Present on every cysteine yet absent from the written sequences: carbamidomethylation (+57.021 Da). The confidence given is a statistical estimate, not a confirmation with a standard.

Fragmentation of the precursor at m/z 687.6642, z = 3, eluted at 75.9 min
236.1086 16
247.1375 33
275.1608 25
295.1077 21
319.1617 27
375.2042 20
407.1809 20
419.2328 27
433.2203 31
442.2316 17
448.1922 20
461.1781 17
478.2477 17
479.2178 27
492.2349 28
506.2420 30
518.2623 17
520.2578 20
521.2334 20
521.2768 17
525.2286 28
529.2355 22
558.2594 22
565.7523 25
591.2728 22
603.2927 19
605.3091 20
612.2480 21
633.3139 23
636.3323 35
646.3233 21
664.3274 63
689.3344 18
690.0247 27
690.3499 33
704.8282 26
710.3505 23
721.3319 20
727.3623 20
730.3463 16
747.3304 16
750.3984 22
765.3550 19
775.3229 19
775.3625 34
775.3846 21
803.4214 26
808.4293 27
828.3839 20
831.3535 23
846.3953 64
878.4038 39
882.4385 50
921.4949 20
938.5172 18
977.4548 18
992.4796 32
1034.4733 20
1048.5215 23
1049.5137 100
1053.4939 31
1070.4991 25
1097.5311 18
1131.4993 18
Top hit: TTSQFVFAMGLNNTMVDGK, 0.70 or TTSQFVFAMGLNNM[Oxidation]LADGK, 0.20
Precursor neutral mass: 2059.971 Da
Peak labels, taking the likeliest candidate: y3 = 319.16, a6 = 636.33, b6-18 = 646.32, b6 = 664.33, y7-17 = 747.33, y8 = 878.40, b8 = 882.44, y10 = 1048.52, b10 = 1070.50

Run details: The sample under study is from Flavobacterium johnsoniae. Sample conditions: medium: CYE medium. Proteins were subjected to digestion with trypsin. Which instrument? timsTOF Pro.